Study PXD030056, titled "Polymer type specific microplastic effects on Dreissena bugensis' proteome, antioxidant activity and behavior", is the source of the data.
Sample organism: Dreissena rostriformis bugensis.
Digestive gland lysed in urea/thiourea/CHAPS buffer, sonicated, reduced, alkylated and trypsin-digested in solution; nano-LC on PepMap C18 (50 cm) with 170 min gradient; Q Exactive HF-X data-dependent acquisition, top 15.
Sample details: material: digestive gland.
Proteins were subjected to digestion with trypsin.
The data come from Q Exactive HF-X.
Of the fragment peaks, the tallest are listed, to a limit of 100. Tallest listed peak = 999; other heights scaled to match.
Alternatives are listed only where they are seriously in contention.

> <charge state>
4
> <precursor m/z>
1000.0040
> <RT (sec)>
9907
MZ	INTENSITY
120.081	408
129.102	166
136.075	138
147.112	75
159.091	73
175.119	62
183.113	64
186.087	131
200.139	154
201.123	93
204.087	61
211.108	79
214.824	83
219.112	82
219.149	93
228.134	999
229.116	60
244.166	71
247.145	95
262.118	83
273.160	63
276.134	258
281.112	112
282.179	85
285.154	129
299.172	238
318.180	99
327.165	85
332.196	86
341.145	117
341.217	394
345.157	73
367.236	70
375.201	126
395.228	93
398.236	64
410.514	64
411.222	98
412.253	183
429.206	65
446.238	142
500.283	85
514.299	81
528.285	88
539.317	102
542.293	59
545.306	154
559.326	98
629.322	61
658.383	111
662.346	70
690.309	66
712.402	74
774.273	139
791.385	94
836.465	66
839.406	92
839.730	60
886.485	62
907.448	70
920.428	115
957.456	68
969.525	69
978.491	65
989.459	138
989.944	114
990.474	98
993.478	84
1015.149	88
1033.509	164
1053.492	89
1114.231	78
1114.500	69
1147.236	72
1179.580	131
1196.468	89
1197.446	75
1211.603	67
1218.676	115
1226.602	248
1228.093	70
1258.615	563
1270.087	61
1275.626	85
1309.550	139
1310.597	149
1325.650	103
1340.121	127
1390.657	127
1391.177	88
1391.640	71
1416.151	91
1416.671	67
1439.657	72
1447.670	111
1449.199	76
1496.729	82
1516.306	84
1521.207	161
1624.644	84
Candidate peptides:
1. LNLAFVANLFNTYPALEKPDDM[Oxidation]EVELIEETREEK: 0.99
Theoretical neutral mass: 3995.9714 Da; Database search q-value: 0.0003; Protein: Uncharacterized protein (DPMN_006176, A0A9D4RXI0); Protein positions: 26-59; Neutral mass: 3995.987 Da; Residues the ladder does not order: L1-N2, A7-L9, P14-E17, P19-V24, E25-L26, T30-E33
Ion assignments: 120.081 [imm(F)] | 129.102 [y1-H2O] | 136.075 [imm(Y)] | 147.112 [y1] | 186.087 [int AN] | 200.139 [a2] | 201.123 [int EV-CO] | 211.108 [b2-NH3] | 219.112 [int AF] | 219.149 [int FV-CO] | 228.134 [b2] | 229.116 [int EV] | 247.145 [int FV] | 262.118 [int FN] | 282.179 [int PAL] | 285.154 [int VAN] | 299.172 [int NLA] | 318.180 [int AFV] | 332.196 [int LAF] | 341.217 [b3] | 375.201 [int NLF] | 395.228 [b4-NH3] | 398.236 [int VANL] | 411.222 [int PALE] | 412.253 [b4] | 446.238 [int NLAF] | 539.317 [int PALEK] | 542.293 [b5-NH3] | 559.326 [b5] | 629.322 [y10-H2O²⁺] | 658.383 [b6] | 662.346 [y5] | 712.402 [b7-NH3] | 791.385 [y6] | 839.406 [y21³⁺] | 920.428 [y7] | 989.459 [y16²⁺] | 1033.509 [y8] | 1053.492 [y17²⁺] | 1226.602 [y21-CH4SO²⁺] | 1258.615 [y21²⁺] | 1275.626 [y10] | 1340.121 [y22²⁺] | 1390.657 [y23²⁺] | 1447.670 [y24²⁺] | 1521.207 [y25²⁺]